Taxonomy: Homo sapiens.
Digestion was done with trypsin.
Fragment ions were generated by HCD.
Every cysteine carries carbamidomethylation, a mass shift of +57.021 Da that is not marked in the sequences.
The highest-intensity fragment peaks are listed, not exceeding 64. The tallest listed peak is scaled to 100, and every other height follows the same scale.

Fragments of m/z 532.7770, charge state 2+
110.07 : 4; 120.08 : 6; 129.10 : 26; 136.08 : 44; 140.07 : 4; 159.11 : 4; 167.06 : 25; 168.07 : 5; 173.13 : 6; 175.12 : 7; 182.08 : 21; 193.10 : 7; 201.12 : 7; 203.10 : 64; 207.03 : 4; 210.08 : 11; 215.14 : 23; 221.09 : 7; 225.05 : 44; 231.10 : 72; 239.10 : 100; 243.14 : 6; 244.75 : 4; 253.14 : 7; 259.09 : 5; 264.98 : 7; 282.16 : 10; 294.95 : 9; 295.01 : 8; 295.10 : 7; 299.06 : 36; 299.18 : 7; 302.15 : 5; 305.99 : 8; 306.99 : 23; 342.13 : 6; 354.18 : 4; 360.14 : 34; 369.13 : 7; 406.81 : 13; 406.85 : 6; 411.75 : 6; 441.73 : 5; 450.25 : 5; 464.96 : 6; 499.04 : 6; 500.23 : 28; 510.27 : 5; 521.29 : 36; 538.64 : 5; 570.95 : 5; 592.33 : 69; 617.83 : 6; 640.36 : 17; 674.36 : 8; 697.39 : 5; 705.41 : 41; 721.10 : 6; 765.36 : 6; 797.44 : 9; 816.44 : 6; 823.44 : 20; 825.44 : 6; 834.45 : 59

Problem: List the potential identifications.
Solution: TEEIAAFQR (confidence 0.99)

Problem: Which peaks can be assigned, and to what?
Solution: {"immonium F": 120.08, "y1": 175.12, "a2": 203.10, "b2": 231.10, "b3-H2O": 342.13, "b3": 360.14, "y3": 450.25, "y4": 521.29, "y5": 592.33, "y6": 705.41, "y7-H2O": 816.44, "y7": 834.45}

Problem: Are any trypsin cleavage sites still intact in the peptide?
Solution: No missed sites.

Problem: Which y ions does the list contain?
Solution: y1, y3, y4, y5, y6 and y7.

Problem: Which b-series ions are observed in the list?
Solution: b2 and b3.

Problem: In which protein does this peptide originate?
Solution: Kinesin-like protein KIF7 (KIF7, Q2M1P5), residues 881 to 889.